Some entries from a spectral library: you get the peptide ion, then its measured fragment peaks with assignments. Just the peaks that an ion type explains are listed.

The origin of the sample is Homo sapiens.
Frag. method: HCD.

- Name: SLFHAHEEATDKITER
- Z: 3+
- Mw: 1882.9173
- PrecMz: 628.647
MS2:
- {173.128, 100} a2
- {175.119, 42} y1
- {201.123, 48} b2
- {209.104, 40} int HA
- {285.134, 24} int FH
- {323.699, 18} y5 2+
- {338.146, 8} int AHE
- {356.172, 8} int FHA
- {405.209, 48} y3
- {431.735, 14} y7 2+
- {457.253, 9} a4
- {467.254, 29} y8 2+
- {476.220, 32} b8 2+
- {485.253, 22} b4
- {511.740, 20} b9 2+
- {512.917, 41} y13 3+
- {513.253, 49} y13 3+ 13C
- {518.294, 82} y4
- {522.769, 9} y9-H2O 2+
- {556.280, 31} b5
- {561.942, 76} y14 3+
- {622.641, 23} prec-H2O 3+
- {646.386, 58} y5
- {664.824, 62} y11 2+
- {700.345, 81} y12 2+
- {761.413, 36} y6
- {768.871, 50} y13 2+
- {822.385, 19} b7
- {842.403, 49} y14 2+
- {862.459, 35} y7
- {933.501, 28} y8
- {951.430, 21} b8
- {1062.542, 19} y9
- {1191.597, 28} y10
Confidence in the match: 99%